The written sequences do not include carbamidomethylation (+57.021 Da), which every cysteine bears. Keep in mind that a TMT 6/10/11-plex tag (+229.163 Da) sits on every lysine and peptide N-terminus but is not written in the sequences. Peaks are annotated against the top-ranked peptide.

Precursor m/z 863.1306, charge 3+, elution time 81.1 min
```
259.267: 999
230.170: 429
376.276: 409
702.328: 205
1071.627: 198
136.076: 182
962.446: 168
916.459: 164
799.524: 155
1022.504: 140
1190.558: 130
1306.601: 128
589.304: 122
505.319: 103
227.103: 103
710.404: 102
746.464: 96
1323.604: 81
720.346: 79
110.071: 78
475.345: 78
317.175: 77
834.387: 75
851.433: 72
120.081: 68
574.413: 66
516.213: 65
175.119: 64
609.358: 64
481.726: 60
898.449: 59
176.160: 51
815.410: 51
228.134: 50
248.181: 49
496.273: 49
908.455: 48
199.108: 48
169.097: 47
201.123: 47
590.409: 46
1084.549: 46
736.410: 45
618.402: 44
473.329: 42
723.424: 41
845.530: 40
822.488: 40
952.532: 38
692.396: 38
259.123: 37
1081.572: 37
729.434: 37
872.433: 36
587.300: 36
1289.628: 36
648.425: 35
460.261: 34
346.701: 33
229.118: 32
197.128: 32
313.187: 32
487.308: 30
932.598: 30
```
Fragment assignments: 376.276 (y1) | 475.345 (y2) | 574.413 (y3) | 746.464 (y5) | 845.530 (y6) | 1071.627 (y8) | 460.261 (b2) | 589.304 (b3) | 720.346 (b4) | 834.387 (b5) | 962.446 (b6) | 1190.558 (b8) | 1289.628 (b9) | 729.434 (y5-NH3) | 702.328 (b4-H2O) | 230.170 (intact tag)
Peptide: TEEMNQIDVQVPEVGDVVK, confident, 99%
Modified residues: only the fixed ones
Molecular formula: C106[13C]8H189N25[15N]2O38S
Calculated mass: 2586.3617 Da
Cleavages seen: 13 of 18
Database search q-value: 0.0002
Source protein: Small ribosomal subunit protein bS1 homolog (ypfD, P38494)
Protein's organism: Bacillus subtilis

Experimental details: Sample origin: Bacillus subtilis PY79. The sample: strain: PY79; material: mature spores; extract: high pH reversed-phase peptide fraction; fraction: 2. Digest: trypsin. Spectra from Orbitrap Fusion.